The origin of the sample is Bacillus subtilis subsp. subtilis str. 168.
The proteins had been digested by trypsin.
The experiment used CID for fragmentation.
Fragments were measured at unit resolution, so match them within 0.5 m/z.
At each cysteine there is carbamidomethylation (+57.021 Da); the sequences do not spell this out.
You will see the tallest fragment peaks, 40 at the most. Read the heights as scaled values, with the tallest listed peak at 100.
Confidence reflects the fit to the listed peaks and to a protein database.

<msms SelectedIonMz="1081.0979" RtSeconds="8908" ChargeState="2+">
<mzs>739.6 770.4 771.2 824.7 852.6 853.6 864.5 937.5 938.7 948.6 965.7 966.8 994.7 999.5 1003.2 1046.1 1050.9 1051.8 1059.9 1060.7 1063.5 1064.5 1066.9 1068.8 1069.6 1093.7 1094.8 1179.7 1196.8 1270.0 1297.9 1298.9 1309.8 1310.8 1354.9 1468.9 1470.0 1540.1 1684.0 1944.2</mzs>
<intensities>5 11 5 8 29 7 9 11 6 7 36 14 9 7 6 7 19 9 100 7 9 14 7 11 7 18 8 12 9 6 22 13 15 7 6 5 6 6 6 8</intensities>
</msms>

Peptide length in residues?
Its length is 20 residues.

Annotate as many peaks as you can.
ion	m/z
y9	864.5
y11	1068.8
y12	1196.8
y13	1309.8
y19++	1003.2
b6	739.6
b7	852.6
b8	965.7
b9	1093.7
b11	1297.9
b12	1354.9
b13	1468.9
b14	1540.1
b16	1684.0
b18	1944.2
y12-NH3	1179.7
b8-NH3	948.6
a7	824.7
a11	1270.0
b7 13C	853.6
b8 13C	966.8
y11 13C	1069.6
b9 13C	1094.8
b11 13C	1298.9
y13 13C	1310.8
b13 13C	1470.0

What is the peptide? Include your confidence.
[Carbamyl]-LQNARIIIQGFGNAGSFLAK (85%)

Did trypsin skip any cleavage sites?
Missed sites: 1, after R5.

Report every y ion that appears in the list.
y9, y11, y12, y13 and y19.